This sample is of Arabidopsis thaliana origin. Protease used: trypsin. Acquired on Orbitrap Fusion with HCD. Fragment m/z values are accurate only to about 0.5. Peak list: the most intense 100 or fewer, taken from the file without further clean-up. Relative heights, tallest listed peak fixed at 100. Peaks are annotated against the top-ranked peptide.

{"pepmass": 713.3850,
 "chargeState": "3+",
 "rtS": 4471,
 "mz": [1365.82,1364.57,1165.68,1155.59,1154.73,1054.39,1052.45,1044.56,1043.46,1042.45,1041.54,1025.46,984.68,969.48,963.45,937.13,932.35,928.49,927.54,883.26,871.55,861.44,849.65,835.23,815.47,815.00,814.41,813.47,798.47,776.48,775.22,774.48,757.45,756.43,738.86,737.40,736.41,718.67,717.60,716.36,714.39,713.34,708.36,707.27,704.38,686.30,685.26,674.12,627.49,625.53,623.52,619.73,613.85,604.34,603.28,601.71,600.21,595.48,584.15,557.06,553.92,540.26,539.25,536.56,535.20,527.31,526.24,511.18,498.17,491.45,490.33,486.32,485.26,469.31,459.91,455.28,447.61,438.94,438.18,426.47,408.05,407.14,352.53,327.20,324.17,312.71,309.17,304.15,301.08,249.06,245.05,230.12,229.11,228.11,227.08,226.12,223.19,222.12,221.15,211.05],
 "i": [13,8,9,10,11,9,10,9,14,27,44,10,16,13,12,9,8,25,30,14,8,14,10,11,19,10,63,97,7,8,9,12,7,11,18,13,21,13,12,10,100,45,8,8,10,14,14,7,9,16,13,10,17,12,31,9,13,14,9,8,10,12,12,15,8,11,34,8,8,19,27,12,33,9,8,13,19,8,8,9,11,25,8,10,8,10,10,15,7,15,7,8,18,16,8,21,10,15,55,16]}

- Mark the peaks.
  m/z 304.15: y2 +ER
m/z 490.33: y3 +W
m/z 603.28: y4 +L
m/z 716.36: y5 +L
m/z 813.47: y6 +P
m/z 927.54: y7 +N
m/z 1041.54: y8 +N
m/z 1154.73: y9 +I
m/z 718.67: y12²⁺ +API
m/z 249.06: b2 +TF
m/z 774.48: b7
m/z 871.55: b8 +P
m/z 674.12: y11-H2O²⁺
m/z 686.30: b6-NH3
m/z 756.43: b7-H2O
m/z 221.15: a2
m/z 604.34: y4 isotope
m/z 814.41: y6 isotope
m/z 1042.45: y8 isotope
m/z 1155.59: y9 isotope

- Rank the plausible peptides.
  TFPQTQAPIINNPLLWER, 0.99

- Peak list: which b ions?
  b2, b7 and b8.

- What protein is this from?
  Similarity to transcription regulator (Q9FK48), residues 770 to 787; the same sequence is also encoded elsewhere (other genes: 5).